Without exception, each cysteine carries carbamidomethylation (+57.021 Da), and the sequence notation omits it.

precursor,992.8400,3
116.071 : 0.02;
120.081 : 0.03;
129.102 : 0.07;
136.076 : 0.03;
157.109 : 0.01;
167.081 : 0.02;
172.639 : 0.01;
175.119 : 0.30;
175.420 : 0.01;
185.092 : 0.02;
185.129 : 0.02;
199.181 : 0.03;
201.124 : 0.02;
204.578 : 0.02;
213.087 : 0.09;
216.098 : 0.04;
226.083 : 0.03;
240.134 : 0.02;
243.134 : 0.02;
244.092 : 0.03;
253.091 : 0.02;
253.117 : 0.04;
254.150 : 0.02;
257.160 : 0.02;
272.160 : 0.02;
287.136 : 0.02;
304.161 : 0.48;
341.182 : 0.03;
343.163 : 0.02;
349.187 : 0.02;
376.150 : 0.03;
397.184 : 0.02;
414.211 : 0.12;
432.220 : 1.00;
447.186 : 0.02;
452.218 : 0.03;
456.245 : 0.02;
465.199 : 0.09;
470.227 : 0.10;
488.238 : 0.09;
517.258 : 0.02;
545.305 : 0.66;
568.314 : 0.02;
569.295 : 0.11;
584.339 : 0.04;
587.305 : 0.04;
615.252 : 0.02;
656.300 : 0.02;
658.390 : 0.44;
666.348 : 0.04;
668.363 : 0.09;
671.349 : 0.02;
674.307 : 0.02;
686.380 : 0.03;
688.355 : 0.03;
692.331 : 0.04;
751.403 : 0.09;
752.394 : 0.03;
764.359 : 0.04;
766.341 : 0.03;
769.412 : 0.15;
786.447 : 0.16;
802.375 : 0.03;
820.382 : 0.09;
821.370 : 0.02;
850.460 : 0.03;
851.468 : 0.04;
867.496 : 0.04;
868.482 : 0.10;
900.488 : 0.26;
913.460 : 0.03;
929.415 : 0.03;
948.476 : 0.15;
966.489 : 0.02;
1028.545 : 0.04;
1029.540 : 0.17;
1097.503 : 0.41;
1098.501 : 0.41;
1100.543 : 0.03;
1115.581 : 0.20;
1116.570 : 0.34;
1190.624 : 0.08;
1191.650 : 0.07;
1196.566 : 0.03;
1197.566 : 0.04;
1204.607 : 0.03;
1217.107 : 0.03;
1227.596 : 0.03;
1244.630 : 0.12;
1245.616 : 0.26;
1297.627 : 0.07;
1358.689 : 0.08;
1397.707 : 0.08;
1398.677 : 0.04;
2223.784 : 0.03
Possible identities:
1. LASSEGFQKPSASLSQLESQ(deam)NQLLQER (0.50)
2. LASSEGFQKPSASLSQLESQNQLLQER picked at isotope +1 (0.35)
Deamidation and a 13C precursor both add about 1 Da.
From protein: Cingulin (CGN, Q9P2M7)
Taxon: Homo sapiens
Marked peaks under the best match: 120.08 = imm F; 157.11 = y1-H2O; 167.08 = int(PS-H2O); 175.12 = y1; 185.09 = int(PS); 185.13 = b2; 201.12 = int(SL); 216.10 = int(SQ); 243.13 = int(LE); 244.09 = int(Q(deam)N); 254.15 = b3-H2O; 257.16 = int(QK); 272.16 = b3; 287.14 = y2-NH3; 304.16 = y2; 341.18 = b4-H2O; 343.16 = int(PSAS); 414.21 = y3-H2O; 432.22 = y3; 456.25 = int(PSASL); 470.23 = b5-H2O; 488.24 = b5; 545.31 = y4; 658.39 = y5; 671.35 = y11-NH3++; 674.31 = b7-H2O; 692.33 = b7; 769.41 = y6-NH3; 786.45 = y6; 802.38 = b8-H2O; 820.38 = b8; 900.49 = y7; 948.48 = b9; 966.49 = y17++; 1029.54 = y8; 1116.57 = y9; 1227.60 = y10-H2O; 1245.62 = y10; 1358.69 = y11

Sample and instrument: Organism of origin: Homo sapiens. Digestion enzyme: trypsin. Frag. method: HCD.